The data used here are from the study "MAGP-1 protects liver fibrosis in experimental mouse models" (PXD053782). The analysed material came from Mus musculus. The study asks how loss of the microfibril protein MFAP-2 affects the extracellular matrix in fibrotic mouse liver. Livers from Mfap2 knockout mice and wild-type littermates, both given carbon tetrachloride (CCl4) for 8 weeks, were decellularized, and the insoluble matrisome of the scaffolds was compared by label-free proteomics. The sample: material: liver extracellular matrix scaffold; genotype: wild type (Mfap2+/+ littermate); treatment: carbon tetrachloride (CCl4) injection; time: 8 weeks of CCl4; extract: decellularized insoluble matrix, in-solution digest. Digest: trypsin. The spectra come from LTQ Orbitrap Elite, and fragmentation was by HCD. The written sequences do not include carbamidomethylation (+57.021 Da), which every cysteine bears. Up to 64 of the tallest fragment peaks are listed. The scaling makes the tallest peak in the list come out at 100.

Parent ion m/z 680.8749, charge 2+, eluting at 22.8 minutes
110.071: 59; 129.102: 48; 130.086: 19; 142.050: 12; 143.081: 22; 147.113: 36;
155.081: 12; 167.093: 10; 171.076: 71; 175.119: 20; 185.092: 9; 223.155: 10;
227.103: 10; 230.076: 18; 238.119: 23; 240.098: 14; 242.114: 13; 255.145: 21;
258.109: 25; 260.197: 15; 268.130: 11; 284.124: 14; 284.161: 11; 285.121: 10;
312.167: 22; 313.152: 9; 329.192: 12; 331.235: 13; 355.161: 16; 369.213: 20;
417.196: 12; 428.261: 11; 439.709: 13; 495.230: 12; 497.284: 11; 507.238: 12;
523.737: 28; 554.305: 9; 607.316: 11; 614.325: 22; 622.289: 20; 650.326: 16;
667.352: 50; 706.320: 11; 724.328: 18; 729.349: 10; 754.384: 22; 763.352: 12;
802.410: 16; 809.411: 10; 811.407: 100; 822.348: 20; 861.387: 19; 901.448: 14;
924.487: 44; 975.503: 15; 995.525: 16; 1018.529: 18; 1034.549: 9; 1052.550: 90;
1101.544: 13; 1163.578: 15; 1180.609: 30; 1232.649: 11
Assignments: 147.113 y1 +K, 260.197 y2 +L, 331.235 y3 +A, 975.503 y9, 1232.649 y12 +GSL, 802.410 b8, 1101.544 b11 +VEA, 129.102 y1-H2O, 130.086 y1-NH3, 255.145 b3-H2O, 369.213 b4-NH3
Candidates:
  KGSLSNTNVEALK (confidence 90%)
Modifications: none
Calculated monoisotopic mass: 1359.7358 Da
Mass error: -0.4 ppm
Explained intensity: 17%
Protein: Acetyl-coenzyme A thioesterase (Acot12, Q9DBK0)
Neutral mass: 1359.735 Da
Residues whose order the peaks leave open: G2-L4, S5-N8, V9-E10